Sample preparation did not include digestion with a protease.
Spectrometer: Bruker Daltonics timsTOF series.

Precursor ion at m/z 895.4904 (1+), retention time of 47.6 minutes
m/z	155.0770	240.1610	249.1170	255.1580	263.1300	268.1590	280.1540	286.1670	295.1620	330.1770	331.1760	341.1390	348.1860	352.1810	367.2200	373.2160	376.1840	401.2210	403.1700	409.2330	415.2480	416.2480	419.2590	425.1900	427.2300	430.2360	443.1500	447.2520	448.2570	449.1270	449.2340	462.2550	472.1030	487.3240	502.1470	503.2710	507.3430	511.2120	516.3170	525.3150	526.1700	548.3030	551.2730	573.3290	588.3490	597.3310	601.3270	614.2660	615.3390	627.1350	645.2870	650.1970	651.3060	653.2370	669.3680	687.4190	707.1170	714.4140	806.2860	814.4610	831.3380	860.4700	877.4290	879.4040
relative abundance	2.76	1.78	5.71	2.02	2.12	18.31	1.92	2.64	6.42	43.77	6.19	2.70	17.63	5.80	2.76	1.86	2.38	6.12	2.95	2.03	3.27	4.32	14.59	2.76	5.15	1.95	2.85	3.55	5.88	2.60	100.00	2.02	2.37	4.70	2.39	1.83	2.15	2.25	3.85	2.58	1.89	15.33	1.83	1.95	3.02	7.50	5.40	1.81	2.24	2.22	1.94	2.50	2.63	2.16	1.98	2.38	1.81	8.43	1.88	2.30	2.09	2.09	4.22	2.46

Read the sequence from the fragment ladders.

A precursor at m/z 895.4904 with charge 1+ means a neutral mass of 894.483 Da.

y series, read from the C-terminus, beginning at water plus a proton (19.018):
y2 295.1620: +276.1442 = maybe L/I + Y; order not shown
y3 352.1810: +57.0190 = G
y4 449.2340: +97.0530 = P
y5 548.3030: +99.0690 = V
Taking the last y ion from MH+ leaves 347.19 = a gap of unknown composition

From the N-terminus, the b series, with one proton (1.007) as its origin:
b? 348.1860: +347.1787 = a gap of unknown composition
b? 447.2520: +99.0660 = V
b? 601.3270: +154.0750 = maybe G + P; order not shown
b? 714.4140: +113.0870 = L/I
Beyond the last b ion, up to the whole peptide (MH+, less water): 163.07 = Y

Result: <347.1787>VPGLY, incomplete where a mass is shown. Each L may be isoleucine.

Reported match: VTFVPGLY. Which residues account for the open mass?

347.1787 Da is VTF, whose residues add up to 347.185.
Its calculated mass is 894.485 Da, and the precursor gives 894.483.

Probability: 0.99
Annotation: 295.16 (y2), 352.18 (y3), 449.23 (y4), 548.30 (y5), 348.19 (b3), 447.25 (b4), 601.33 (b6), 714.41 (b7), 419.26 (a4), 573.33 (a6), 155.08 (internal PG), 249.12 (internal TF), 268.16 (internal PGL)